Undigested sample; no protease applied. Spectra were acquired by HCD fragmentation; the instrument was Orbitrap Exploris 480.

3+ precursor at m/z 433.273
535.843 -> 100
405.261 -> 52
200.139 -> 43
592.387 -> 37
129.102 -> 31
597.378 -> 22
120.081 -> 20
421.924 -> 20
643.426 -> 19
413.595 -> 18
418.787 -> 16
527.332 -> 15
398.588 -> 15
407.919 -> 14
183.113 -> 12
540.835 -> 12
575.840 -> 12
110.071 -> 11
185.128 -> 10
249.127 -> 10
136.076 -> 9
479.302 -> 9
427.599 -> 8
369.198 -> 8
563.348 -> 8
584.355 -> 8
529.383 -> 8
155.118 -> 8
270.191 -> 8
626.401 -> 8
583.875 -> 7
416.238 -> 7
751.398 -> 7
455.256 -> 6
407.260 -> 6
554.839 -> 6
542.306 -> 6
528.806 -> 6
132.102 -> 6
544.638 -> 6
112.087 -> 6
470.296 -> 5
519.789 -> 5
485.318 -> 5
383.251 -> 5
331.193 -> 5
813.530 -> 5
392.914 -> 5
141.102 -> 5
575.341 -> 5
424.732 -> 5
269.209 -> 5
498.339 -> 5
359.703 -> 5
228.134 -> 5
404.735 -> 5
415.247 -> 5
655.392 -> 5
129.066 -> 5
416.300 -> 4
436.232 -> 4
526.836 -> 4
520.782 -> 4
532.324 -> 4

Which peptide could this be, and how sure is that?
NLTRGINLRKI [very strong]

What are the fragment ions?
535.843 (y9^2+), 200.139 (a2), 592.387 (y10^2+), 643.426 (y5), 527.332 (y9-17^2+), 427.599 (precursor-17^3+), 529.383 (y4), 626.401 (y5-17), 583.875 (y10-17^2+), 542.306 (b5), 132.102 (y1), 112.087 (imm. R-17), 485.318 (y8^2+), 813.530 (y7), 575.341 (b10-17^2+), 228.134 (b2), 655.392 (b6), 416.300 (y3), 526.836 (y9-18^2+)

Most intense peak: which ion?
m/z 535.843 is identified as y9^2+, representing the last 9 residues (TRGINLRKI), charge 2+.